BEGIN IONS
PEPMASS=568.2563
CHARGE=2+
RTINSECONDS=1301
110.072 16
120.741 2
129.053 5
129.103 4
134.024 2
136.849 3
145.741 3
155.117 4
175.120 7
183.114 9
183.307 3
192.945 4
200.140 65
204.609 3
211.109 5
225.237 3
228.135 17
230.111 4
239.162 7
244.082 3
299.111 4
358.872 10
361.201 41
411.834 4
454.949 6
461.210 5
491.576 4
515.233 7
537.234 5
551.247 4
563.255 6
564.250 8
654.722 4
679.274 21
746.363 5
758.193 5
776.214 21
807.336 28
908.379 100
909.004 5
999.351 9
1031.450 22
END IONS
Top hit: NLTQDEMQ[Deamidated]R
Confidence in the match: 99%
Other possibilities: -
Modifications: deamidation on Q8 | Calculated monoisotopic mass: 1134.4975 Da | Precursor mass error: +0.4 ppm | Intensity explained: 51% | Protein's organism: Homo sapiens | Measured neutral mass: 1134.498 Da | Residues whose order the peaks leave open: N1-L2, E6-Q8
Identified fragments: 175.12 y1, 200.14 a2, 211.11 b2-NH3, 228.14 b2, 564.25 y4, 679.27 y5, 807.34 y6, 908.38 y7

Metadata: Sample species: Homo sapiens. The proteins had been digested by trypsin. Ion dissociation was performed by HCD.